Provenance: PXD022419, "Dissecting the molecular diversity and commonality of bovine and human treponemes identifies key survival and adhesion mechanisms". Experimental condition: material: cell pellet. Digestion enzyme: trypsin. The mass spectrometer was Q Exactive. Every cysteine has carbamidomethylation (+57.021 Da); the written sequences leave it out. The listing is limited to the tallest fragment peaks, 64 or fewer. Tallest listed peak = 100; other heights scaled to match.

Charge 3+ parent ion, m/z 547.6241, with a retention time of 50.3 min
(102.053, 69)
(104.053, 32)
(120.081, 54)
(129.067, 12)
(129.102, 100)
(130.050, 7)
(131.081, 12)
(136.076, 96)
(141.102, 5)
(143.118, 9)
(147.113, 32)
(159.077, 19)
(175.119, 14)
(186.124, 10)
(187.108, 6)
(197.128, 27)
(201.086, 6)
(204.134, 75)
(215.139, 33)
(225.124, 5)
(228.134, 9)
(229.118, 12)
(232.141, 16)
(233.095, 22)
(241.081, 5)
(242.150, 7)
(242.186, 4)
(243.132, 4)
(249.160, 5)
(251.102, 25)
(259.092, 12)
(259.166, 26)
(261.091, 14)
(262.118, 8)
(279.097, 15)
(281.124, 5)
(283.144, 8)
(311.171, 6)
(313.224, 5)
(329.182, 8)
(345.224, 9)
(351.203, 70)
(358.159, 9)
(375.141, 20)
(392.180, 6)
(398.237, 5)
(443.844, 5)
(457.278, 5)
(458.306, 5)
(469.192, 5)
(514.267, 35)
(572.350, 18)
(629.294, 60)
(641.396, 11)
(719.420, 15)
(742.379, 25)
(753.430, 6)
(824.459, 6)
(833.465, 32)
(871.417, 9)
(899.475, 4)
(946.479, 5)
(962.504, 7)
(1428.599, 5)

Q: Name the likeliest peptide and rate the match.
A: LKAGISAEEIDYFGK 99%

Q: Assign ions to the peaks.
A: 129.102 y1-H2O | 136.076 Y immonium | 204.134 y2 | 351.203 y3 | 629.294 y5 | 120.081 F immonium | 514.267 y4 | 215.139 int(EI-CO) | 147.113 y1 | 742.379 y6 | 251.102 int(DY-CO) | 159.077 int(SA) | 279.097 int(DY) | 259.092 int(EE) | 129.067 int(AG) | 229.118 int(ID) | 131.081 int(SA-CO) | 641.396 b7 | 186.124 y2-H2O | 871.417 y7 | 358.159 int(EID) | 329.182 int(AGIS) | 242.150 int(AGI) | 201.086 int(AE) | 187.108 y2-NH3 | 392.180 int(IDY) | 225.124 int(EI-H2O) | 241.081 int(EE-H2O) | 313.224 b3 | 243.132 int(EI) | 899.475 b9 | 242.186 b2
Another precursor seems to contribute: MENFNLIGR (2+), giving 175.119 y1 | 232.141 y2 | 261.091 b2 | 345.224 y3 | 458.306 y4 | 572.350 y5 | 719.420 y6 | 833.465 y7 | 962.504 y8